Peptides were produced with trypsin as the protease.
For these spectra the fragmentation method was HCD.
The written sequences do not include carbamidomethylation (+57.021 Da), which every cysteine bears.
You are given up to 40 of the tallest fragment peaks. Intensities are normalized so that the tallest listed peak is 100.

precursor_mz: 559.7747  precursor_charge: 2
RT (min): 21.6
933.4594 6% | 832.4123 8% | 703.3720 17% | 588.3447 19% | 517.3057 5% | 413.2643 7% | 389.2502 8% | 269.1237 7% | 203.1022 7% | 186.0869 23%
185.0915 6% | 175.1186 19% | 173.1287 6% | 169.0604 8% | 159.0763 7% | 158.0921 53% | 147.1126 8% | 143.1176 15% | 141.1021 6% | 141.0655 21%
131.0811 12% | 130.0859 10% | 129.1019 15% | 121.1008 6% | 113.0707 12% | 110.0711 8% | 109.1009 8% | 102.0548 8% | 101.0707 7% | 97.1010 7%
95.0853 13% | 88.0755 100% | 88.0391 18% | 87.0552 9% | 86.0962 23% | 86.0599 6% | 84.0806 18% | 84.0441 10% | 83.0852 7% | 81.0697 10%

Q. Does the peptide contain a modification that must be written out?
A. Negative.

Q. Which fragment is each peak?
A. 175.1186: y1 +R; 389.2502: y3 +TL; 517.3057: y4 +Q; 588.3447: y5 +A; 703.3720: y6 +D; 832.4123: y7 +E; 933.4594: y8 +T; 186.0869: b2 +NA; 169.0604: b2-NH3; 269.1237: b3-H2O; 87.0552: a1; 158.0921: a2; 84.0441: imm E-H2O; 86.0962: imm L/I; 88.0391: imm D; 101.0707: imm Q; 102.0548: imm E

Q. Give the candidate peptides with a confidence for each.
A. NATEDAQTLR
Confidence: confident, 99%

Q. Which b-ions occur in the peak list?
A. b2.

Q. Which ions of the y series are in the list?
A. y1, y3, y4, y5, y6, y7 and y8.